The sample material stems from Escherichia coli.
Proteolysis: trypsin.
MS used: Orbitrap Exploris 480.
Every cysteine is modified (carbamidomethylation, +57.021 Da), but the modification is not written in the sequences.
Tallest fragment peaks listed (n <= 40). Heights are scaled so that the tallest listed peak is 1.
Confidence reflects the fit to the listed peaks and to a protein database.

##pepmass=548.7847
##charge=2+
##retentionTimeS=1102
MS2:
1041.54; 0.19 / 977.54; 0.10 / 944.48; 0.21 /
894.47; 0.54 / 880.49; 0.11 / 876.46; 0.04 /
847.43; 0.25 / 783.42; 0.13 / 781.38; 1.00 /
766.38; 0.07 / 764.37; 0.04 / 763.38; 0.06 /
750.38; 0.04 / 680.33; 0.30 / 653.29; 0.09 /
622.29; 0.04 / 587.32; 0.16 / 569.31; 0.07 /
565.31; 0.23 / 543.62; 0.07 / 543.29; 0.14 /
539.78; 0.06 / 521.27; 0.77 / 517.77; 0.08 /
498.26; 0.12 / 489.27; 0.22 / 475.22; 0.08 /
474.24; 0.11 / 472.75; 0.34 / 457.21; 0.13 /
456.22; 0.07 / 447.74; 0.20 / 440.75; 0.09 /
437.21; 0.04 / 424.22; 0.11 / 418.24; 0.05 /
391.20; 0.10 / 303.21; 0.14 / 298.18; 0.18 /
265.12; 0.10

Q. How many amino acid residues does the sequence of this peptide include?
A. A total of 9 residues.

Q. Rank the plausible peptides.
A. TTITDFDRK
Conf.: secure, 99%
Alternatives: none found

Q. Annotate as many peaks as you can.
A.
ion	m/z
y2+ +RK	303.21
y3+ +D	418.24
y4+ +F	565.31
y5+ +D	680.33
y6+ +T	781.38
y6++	391.20
y7+ +I	894.47
y7++	447.74
y8++ +T	498.26
y6-H2O+	763.38
y7-H2O+	876.46
b3-H2O+	298.18
precursor-H2O++	539.78

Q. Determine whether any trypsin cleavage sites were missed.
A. The number of missed sites is 1: after R8.

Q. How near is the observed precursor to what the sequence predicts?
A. Calc. m/z 548.7853, error -1.1 ppm.

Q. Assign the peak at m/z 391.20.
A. mz=391.20; ion=y6++; description=the last 6 residues (TDFDRK), charge 2+